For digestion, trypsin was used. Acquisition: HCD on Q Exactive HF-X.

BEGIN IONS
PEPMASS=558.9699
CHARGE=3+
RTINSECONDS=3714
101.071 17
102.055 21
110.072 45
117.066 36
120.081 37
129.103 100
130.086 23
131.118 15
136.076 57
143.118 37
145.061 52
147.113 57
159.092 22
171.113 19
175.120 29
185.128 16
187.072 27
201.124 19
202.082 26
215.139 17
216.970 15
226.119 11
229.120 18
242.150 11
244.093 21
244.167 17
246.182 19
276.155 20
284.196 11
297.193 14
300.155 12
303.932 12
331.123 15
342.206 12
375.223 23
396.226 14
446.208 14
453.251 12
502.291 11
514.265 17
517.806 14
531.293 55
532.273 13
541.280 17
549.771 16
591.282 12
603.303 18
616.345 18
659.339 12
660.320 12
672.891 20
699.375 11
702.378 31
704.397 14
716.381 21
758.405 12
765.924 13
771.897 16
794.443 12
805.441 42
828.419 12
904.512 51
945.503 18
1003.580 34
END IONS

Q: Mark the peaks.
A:
ion	m/z
y1-H2O	129.10
y1	147.11
b2	145.06
y8	904.51
y7	805.44
a2	117.07
y9	1003.58
b3	202.08
y1-NH3	130.09
y3	375.22
internal GGE	244.09
immonium E	102.06
y12++	672.89
y2	246.18
y11++	616.35
b4	331.12
y6	704.40
y14++	765.92
internal GEL	300.16
y15++	794.44
internal LDI	342.21
y9++	502.29

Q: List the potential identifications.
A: SGGELDIVVTSNKEVK
ID confidence: very high
Close rivals: none in contention